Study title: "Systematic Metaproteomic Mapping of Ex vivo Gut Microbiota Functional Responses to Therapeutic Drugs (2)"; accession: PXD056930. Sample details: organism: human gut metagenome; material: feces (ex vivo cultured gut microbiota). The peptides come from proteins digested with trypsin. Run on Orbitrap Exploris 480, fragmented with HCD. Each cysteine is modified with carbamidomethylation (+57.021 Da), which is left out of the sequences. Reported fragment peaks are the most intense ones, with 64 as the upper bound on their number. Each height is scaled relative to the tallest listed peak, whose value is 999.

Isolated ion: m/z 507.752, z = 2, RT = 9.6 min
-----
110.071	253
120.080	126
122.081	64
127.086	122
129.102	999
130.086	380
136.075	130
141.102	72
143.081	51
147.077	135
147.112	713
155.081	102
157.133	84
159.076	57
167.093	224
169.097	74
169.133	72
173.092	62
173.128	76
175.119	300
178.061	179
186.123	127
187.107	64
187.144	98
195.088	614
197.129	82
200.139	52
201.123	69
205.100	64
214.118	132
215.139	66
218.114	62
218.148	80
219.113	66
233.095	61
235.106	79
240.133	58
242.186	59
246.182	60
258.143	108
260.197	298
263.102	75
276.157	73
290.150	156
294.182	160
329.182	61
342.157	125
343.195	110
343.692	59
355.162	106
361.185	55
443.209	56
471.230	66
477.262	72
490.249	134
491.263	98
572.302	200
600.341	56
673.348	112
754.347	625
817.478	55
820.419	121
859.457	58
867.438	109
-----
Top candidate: GHFTPEQAK (secure, 99%)
PTMs: none
Chemical formula: C45H67N13O14
Bonds covered: 5 of 8
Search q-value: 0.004
Cleavage: one end was not made by the enzyme
Residues the ladder does not order: G1-H2, P5-Q7
Matched peaks:
-----
110.071	253 [imm H]
120.080	126 [imm F]
122.081	64 [unknown]
127.086	122 [unknown]
129.102	999 [y1-H2O]
130.086	380 [y1-NH3]
136.075	130 [unknown]
141.102	72 [unknown]
143.081	51 [unknown]
147.077	135 [unknown]
147.112	713 [y1]
155.081	102 [unknown]
157.133	84 [unknown]
159.076	57 [unknown]
167.093	224 [a2]
169.097	74 [unknown]
169.133	72 [unknown]
173.092	62 [unknown]
173.128	76 [unknown]
175.119	300 [unknown]
178.061	179 [unknown]
186.123	127 [unknown]
187.107	64 [unknown]
187.144	98 [unknown]
195.088	614 [b2]
197.129	82 [unknown]
200.139	52 [y2-H2O]
201.123	69 [y2-NH3]
205.100	64 [unknown]
214.118	132 [unknown]
215.139	66 [unknown]
218.114	62 [unknown]
218.148	80 [y2]
219.113	66 [unknown]
233.095	61 [unknown]
235.106	79 [unknown]
240.133	58 [unknown]
242.186	59 [unknown]
246.182	60 [unknown]
258.143	108 [unknown]
260.197	298 [unknown]
263.102	75 [unknown]
276.157	73 [unknown]
290.150	156 [unknown]
294.182	160 [unknown]
329.182	61 [y3-NH3]
342.157	125 [b3]
343.195	110 [unknown]
343.692	59 [unknown]
355.162	106 [int PEQ]
361.185	55 [unknown]
443.209	56 [b4]
471.230	66 [unknown]
477.262	72 [unknown]
490.249	134 [unknown]
491.263	98 [unknown]
572.302	200 [y5]
600.341	56 [unknown]
673.348	112 [y6]
754.347	625 [unknown]
817.478	55 [unknown]
820.419	121 [y7]
859.457	58 [unknown]
867.438	109 [unknown]
-----